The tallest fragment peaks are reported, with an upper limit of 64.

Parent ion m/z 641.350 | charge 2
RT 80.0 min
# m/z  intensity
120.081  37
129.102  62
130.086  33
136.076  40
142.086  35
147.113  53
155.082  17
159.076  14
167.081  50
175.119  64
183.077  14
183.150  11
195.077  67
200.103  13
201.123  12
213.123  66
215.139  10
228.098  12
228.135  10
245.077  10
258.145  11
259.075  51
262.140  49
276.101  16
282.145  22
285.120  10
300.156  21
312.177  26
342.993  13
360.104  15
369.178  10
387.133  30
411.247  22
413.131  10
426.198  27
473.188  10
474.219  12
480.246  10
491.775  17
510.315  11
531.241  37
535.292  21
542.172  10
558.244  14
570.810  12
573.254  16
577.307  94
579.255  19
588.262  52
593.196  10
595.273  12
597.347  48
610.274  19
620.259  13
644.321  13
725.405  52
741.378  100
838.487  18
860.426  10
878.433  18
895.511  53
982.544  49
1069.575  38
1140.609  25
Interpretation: [+42.0106]-VASSGLQSVVHR
Chance of being right: 0.85
Monoisotopic mass: 1280.6837 Da
Share of listed intensity explained: 37%
Backbone bonds with an ion: 11 of 11
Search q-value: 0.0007
Protein match: Casein kinase I isoform delta (CSNK1D, P48730)
Taxon: Homo sapiens
Observed mass: 1280.685 Da
Peak annotations:
b1	142.086
y1	175.119
b2	213.123
int(SGL)	258.145
b3-H2O	282.145
b3	300.156
y2	312.177
b4-H2O	369.178
y3	411.247
b5-H2O	426.198
y9^2	491.775
y4	510.315
y10^2	535.292
y11^2	570.810
y5	597.347
y6	725.405
y7	838.487
y8	895.511
y9	982.544
y10	1069.575
y11	1140.609

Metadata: The biological material was derived from Homo sapiens. Experimental condition: strain: MOLM-14; material: cells; genotype: NRAS G12C; extract: multiplexed kinase inhibitor bead enrichment. Digestion of the proteins employed trypsin. Spectra from Q Exactive HF, fragmentation method HCD.